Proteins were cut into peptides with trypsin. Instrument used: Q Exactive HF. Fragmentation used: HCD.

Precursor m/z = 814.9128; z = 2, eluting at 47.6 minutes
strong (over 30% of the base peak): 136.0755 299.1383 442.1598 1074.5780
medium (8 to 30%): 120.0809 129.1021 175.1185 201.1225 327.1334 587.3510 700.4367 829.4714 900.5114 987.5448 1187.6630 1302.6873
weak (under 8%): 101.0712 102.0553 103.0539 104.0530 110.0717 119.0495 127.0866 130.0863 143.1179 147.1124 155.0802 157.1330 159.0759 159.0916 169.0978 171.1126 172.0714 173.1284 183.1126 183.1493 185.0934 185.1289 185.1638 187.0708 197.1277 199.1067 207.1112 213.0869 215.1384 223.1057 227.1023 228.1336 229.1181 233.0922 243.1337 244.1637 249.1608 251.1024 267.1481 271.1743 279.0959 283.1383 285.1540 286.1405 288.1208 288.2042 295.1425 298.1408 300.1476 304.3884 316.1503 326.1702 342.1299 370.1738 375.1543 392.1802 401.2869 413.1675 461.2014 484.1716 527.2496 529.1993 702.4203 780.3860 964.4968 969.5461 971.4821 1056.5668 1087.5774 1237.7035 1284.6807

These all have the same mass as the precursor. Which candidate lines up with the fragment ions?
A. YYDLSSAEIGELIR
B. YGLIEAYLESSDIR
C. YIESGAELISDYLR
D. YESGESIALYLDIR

A
Compare the matched b and y ions: 13 for A, 2 for B, 2 for C and 2 for D.

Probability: 0.99
Annotated peaks:
imm Y	136.0755
a2	299.1383
y10	1074.5780
b3	442.1598
y12	1302.6873
y9	987.5448
y1	175.1185
y11	1187.6630
y8	900.5114
y5	587.3510
b2	327.1334
y6	700.4367
y7	829.4714
internal LS	201.1225
internal YD	279.0959
internal DL	229.1181
y3	401.2869
internal LS-H2O	183.1126
internal YD-CO	251.1024
internal YDL	392.1802
internal LS-CO	173.1284
internal DLS	316.1503
internal EI-CO	215.1384
y2	288.2042
internal DLS-H2O	298.1408
internal GE	187.0708
y10-H2O	1056.5668
internal IG	171.1126
internal IG-CO	143.1179
internal EI	243.1337
imm E	102.0553
internal SAE	288.1208
y12-H2O	1284.6807
y2-NH3	271.1743
internal SA	159.0759